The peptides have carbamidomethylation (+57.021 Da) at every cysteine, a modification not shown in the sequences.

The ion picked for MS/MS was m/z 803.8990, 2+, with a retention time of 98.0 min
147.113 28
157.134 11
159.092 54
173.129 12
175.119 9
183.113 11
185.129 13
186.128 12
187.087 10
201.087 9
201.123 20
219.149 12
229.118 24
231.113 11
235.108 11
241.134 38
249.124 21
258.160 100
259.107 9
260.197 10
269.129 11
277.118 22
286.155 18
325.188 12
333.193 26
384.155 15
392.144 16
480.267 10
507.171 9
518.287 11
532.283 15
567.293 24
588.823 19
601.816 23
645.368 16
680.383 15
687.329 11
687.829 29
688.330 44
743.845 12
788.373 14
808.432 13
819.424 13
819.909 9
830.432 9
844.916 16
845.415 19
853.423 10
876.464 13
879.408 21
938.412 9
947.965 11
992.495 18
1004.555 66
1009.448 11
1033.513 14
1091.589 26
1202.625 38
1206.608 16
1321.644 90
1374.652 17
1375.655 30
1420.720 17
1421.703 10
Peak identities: y1 147.11 | y2 333.19 | y3 480.27 | y4 567.29 | y5 680.38 | y6 808.43 | y8 1004.56 | y9 1091.59 | y10 1206.61 | y11 1321.64 | y12 1420.72 | b2 286.16 | a2 258.16 | int(PVQ) 325.19 | Imm-W 159.09
Best hit: WVDDSPVQLSFWK
ID confidence: secure
Mods: none; Molecular formula: C77H107N17O21; Mass error: +0.4 ppm; Bonds covered: 11 of 12; Protein: CD209 molecule (CD209, C0IP18); Location: 204-216; Precursor neutral mass: 1605.783 Da; Order not shown by the fragments: P6-V7

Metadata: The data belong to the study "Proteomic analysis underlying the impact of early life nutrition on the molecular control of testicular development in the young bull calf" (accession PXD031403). The biological source of the sample is Bos taurus. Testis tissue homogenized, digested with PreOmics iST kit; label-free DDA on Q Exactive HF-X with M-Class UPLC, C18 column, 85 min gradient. The sample: material: testes parenchyma. Proteins were proteolysed with trypsin. Fragmentation technique: HCD.